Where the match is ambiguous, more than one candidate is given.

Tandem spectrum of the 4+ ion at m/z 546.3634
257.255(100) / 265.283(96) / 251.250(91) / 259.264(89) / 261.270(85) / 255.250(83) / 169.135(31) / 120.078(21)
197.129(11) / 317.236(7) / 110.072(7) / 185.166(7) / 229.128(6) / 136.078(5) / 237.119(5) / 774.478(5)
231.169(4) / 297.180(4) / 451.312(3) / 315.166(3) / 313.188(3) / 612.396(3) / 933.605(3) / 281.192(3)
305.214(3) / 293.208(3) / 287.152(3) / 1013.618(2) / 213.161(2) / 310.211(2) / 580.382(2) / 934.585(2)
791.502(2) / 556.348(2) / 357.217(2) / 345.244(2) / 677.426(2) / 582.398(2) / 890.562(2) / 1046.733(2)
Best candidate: (tmtpro)-K(tmtpro)PVIVFVPSRK(tmtpro)
Posterior probability: 50%
Other possibilities: none
Peaks accounted for: 120.078 imm. F, 305.214 intact tag, 451.312 y1, 677.426 y3-17, 774.478 y4-17, 791.502 y4, 890.562 y5, 1046.733 b4

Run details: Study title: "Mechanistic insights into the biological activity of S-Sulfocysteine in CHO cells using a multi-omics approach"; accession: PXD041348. Source organism: Cricetulus griseus. Sample conditions: run type: fraction series; strain: CHO-K1 GS; material: cells; extract: tryptic peptides, high pH reversed-phase fraction; fraction: fraction 4. Proteolysis: trypsin. Acquired on timsTOF Pro.